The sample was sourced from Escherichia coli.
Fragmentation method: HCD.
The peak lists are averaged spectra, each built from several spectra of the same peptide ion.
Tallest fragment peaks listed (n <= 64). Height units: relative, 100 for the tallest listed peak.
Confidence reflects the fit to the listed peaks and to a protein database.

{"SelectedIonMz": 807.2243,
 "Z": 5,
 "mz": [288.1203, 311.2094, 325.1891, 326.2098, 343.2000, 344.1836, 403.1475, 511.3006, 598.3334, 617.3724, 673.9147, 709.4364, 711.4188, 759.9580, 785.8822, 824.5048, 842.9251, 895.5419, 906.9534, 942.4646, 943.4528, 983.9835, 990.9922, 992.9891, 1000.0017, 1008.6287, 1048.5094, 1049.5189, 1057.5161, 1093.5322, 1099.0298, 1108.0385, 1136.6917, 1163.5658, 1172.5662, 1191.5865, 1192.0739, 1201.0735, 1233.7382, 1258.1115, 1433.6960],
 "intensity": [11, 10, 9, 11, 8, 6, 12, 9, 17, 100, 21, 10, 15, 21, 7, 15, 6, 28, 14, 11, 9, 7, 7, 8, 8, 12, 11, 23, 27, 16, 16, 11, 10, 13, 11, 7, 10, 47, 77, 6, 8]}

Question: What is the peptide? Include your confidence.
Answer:
1. SEADIAAEFTRLEHIEATETEGITALPGAIALLSHLNK (99%)

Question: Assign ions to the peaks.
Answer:
y4 511.3006
y5 598.3334
y6 711.4188
y7 824.5048
y8 895.5419
y9 1008.6287
y11 1136.6917
y12 1233.7382
y12++ 617.3724
y13++ 673.9147
y14++ 709.4364
y15++ 759.9580
b3 288.1203
b4 403.1475
b13 1433.6960
b14++ 785.8822
b16++ 906.9534
b17++ 942.4646
b18++ 992.9891
b19++ 1057.5161
b20++ 1108.0385
b21++ 1172.5662
b22++ 1201.0735
b18-H2O++ 983.9835
b19-H2O++ 1048.5094
b20-H2O++ 1099.0298
b22-H2O++ 1192.0739
int(GITA) 343.2000

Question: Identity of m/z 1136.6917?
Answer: The identity of the m/z 1136.6917 peak is y11: the last 11 residues (GAIALLSHLNK), charge 1+.

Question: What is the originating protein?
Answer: Hexitol phosphatase A (hxpA, P77625), residues 60 to 97.